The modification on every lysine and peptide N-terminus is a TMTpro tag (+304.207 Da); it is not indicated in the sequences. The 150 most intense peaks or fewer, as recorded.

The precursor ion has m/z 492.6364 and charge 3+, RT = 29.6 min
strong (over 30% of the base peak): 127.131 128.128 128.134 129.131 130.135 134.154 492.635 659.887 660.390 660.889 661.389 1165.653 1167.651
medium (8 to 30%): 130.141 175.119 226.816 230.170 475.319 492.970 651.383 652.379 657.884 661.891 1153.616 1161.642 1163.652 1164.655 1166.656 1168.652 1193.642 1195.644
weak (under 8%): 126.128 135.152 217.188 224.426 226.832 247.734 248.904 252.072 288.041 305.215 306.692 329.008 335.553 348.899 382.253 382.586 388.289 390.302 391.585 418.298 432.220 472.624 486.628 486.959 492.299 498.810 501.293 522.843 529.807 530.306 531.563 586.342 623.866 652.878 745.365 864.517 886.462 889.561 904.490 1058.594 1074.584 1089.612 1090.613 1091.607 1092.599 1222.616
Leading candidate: LGHKQER (prob. 90%)
Modifications: only the fixed ones
Monoisotopic mass: 1474.8865 Da
Precursor error: +0.6 ppm
Cleavages seen: 5 of 6
Fragment ions: tag reporter = 126.128; tag reporter = 127.131; tag reporter = 128.128; tag reporter = 128.134; tag reporter = 129.131; tag reporter = 130.135; tag reporter = 130.141; tag reporter = 134.154; tag reporter = 135.152; y(1) = 175.119; intact tag = 305.215; b(3)++ = 306.692; a(1) = 390.302; b(1) = 418.298; y(3) = 432.220; b(2) = 475.319; precursor-H2O+++ = 486.628; precursor-NH3+++ = 486.959; precursor+++ = 492.635; precursor+++ isotope = 492.970; y(5)++ = 501.293; b(4)++ = 522.843; y(6)++ = 529.807; y(6)++ isotope = 530.306; y(4) = 864.517; y(6) = 1058.594

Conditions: Proteins were subjected to digestion with trypsin. These spectra were measured on Orbitrap Fusion Lumos.